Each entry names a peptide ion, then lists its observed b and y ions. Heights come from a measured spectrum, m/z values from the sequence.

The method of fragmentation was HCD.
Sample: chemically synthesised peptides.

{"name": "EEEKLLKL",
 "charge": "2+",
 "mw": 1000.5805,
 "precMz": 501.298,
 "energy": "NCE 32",
 "mz_array": [132.1019, 259.0925, 260.1969, 373.2809, 388.1351, 435.7502, 486.3650, 516.2300, 614.4600, 629.3141, 742.3981, 743.5026, 870.4931, 872.5452],
 "intensity_array": [49, 31, 100, 24, 8, 57, 21, 5, 21, 35, 29, 41, 19, 9],
 "label": ["y1", "b2", "y2", "y3", "b3", "b7 2+", "y4", "b4", "y5", "b5", "b6", "y6", "b7", "y7"]}

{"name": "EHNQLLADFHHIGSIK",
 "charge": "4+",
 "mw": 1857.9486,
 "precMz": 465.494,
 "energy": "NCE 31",
 "mz_array": [147.1128, 255.1088, 260.1969, 267.1088, 311.6508, 327.7003, 347.2289, 375.5331, 381.1517, 396.2298, 404.2504, 469.7640, 509.2103, 517.3344, 527.2775, 562.7960, 619.3380, 622.2944, 654.3933, 675.8801, 735.3784, 791.4523, 938.5207, 1053.5476, 1124.5847],
 "intensity_array": [28, 6, 7, 23, 5, 3, 5, 4, 19, 26, 21, 33, 83, 21, 33, 100, 46, 46, 47, 1, 3, 15, 4, 8, 2],
 "label": ["y1", "b4 2+", "y2", "b2", "b5 2+", "y6 2+", "y3", "y10 3+", "b3", "y7 2+", "y4", "y8 2+", "b4", "y5", "y9 2+", "y10 2+", "y11 2+", "b5", "y6", "y12 2+", "b6", "y7", "y8", "y9", "y10"]}

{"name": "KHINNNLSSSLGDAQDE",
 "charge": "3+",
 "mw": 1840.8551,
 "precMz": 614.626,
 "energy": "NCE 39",
 "mz_array": [148.0604, 263.0874, 266.1612, 361.1906, 379.2452, 417.7327, 461.2487, 504.7647, 548.2807, 607.3311, 633.3335, 721.3740, 790.3948, 834.4581, 921.4901, 1008.5221, 1095.5542],
 "intensity_array": [100, 73, 12, 18, 18, 14, 12, 3, 8, 10, 5, 31, 4, 23, 9, 7, 13],
 "label": ["y1", "y2", "b2", "b6 2+", "b3", "b7 2+", "b8 2+", "b9 2+", "b10 2+", "b5", "b12 2+", "b6", "b15 2+", "b7", "b8", "b9", "b10"]}

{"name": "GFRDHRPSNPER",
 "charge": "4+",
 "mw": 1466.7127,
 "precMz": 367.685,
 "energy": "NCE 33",
 "mz_array": [175.1190, 181.1028, 201.1108, 205.0972, 238.6162, 257.1333, 289.4842, 304.1616, 307.1457, 318.4949, 331.5055, 356.5092, 361.1983, 385.1963, 401.2143, 421.8816, 428.2252, 433.7226, 470.9044, 476.2252, 477.2386, 496.7547, 515.2573, 534.2601, 602.2892, 613.2841, 699.3420],
 "intensity_array": [60, 2, 89, 5, 1, 9, 14, 94, 7, 6, 5, 2, 15, 38, 100, 4, 7, 5, 2, 99, 49, 9, 3, 43, 3, 10, 4],
 "label": ["y1", "b3 2+", "y3 2+", "b2", "b4 2+", "b6 3+", "b7 3+", "y2", "b5 2+", "b8 3+", "y8 3+", "b9 3+", "b3", "b6 2+", "y3", "y10 3+", "y7 2+", "b7 2+", "y11 3+", "b4", "b8 2+", "y8 2+", "y4", "b9 2+", "y5", "b5", "y6"]}

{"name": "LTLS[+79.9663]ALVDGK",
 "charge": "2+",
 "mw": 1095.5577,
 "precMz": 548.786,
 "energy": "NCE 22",
 "mz_array": [147.1128, 204.1343, 215.1390, 319.1612, 418.2296, 441.7202, 492.2441, 531.3137, 566.2585, 602.3508, 679.3426, 769.3492, 778.4110, 882.4332, 893.4380, 983.4809],
 "intensity_array": [6, 46, 100, 53, 34, 66, 38, 25, 10, 21, 14, 58, 11, 95, 25, 40],
 "label": ["y1", "y2", "b2", "y3", "y4", "y8 2+", "y9 2+", "y5", "b5", "y6", "b6", "y7", "b7", "y8", "b8", "y9"]}

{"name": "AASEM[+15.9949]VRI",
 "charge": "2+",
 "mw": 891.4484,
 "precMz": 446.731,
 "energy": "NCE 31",
 "mz_array": [132.1019, 143.0815, 230.1135, 288.2030, 375.6944, 387.2714, 534.3068, 663.3494, 750.3815, 821.4186],
 "intensity_array": [11, 46, 8, 18, 11, 20, 53, 30, 100, 14],
 "label": ["y1", "b2", "b3", "y2", "y6 2+", "y3", "y4", "y5", "y6", "y7"]}

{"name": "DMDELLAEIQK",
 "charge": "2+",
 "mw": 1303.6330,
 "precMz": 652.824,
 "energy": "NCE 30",
 "mz_array": [147.1128, 247.0747, 275.1714, 362.1017, 388.2554, 491.1442, 517.2980, 588.3351, 604.2283, 701.4192, 717.3124, 788.3495, 814.5033, 917.3921, 943.5459, 1058.5729],
 "intensity_array": [13, 38, 20, 44, 23, 36, 27, 82, 18, 100, 6, 4, 55, 3, 27, 65],
 "label": ["y1", "b2", "y2", "b3", "y3", "b4", "y4", "y5", "b5", "y6", "b6", "b7", "y7", "b8", "y8", "y9"]}

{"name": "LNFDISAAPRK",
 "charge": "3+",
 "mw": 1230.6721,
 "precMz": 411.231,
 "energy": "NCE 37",
 "mz_array": [147.1128, 200.6370, 228.1343, 236.1555, 271.6741, 303.2139, 315.1901, 371.7321, 375.2027, 400.2667, 471.3038, 490.2296, 542.3409, 629.3729, 742.4570, 857.4839],
 "intensity_array": [3, 6, 30, 6, 3, 5, 11, 4, 3, 59, 41, 6, 50, 100, 26, 22],
 "label": ["y1", "y3 2+", "b2", "y4 2+", "y5 2+", "y2", "y6 2+", "y7 2+", "b3", "y3", "y4", "b4", "y5", "y6", "y7", "y8"]}

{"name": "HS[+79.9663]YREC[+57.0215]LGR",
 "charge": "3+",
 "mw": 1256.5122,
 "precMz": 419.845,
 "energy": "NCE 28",
 "mz_array": [173.1159, 175.1190, 232.1404, 253.1312, 305.0645, 312.6181, 345.2245, 377.1394, 395.7031, 457.1548, 468.1279, 477.2347, 505.2551, 513.6968, 542.2075, 560.7339, 634.2977],
 "intensity_array": [1, 9, 17, 1, 20, 30, 14, 8, 14, 9, 1, 100, 20, 2, 4, 19, 25],
 "label": ["y3 2+", "y1", "y2", "y4 2+", "b2", "b4 2+", "y3", "b5 2+", "y6 2+", "b6 2+", "b3", "y7 2+", "y4", "b7 2+", "b8 2+", "y8 2+", "y5"]}

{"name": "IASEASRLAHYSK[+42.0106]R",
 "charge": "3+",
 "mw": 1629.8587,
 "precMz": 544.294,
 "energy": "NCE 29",
 "mz_array": [175.1190, 185.1284, 272.1605, 366.6930, 432.2565, 518.7803, 580.3202, 595.3198, 615.8387, 680.3600, 715.3734, 723.8760, 732.3787, 759.3946, 899.4945],
 "intensity_array": [2, 11, 1, 2, 2, 2, 4, 6, 13, 10, 10, 100, 2, 71, 3],
 "label": ["y1", "b2", "b3", "y5 2+", "y3", "b10 2+", "y9 2+", "y4", "y10 2+", "y11 2+", "b7", "y12 2+", "y5", "y13 2+", "b9"]}

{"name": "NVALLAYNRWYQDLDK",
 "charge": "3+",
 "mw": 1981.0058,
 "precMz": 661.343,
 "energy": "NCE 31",
 "mz_array": [147.1128, 214.1186, 262.1397, 285.1557, 375.2238, 398.2398, 490.2508, 618.3093, 619.3016, 700.8333, 736.3519, 781.3727, 792.8939, 849.4359, 884.9545, 934.4887, 967.4520, 1237.5961, 1400.6593, 1471.6964],
 "intensity_array": [10, 29, 10, 16, 10, 4, 5, 3, 2, 9, 27, 2, 32, 28, 100, 2, 2, 2, 2, 2],
 "label": ["y1", "b2", "y2", "b3", "y3", "b4", "y4", "y5", "y9 2+", "y10 2+", "y11 2+", "y6", "y12 2+", "y13 2+", "y14 2+", "y15 2+", "y7", "y9", "y10", "y11"]}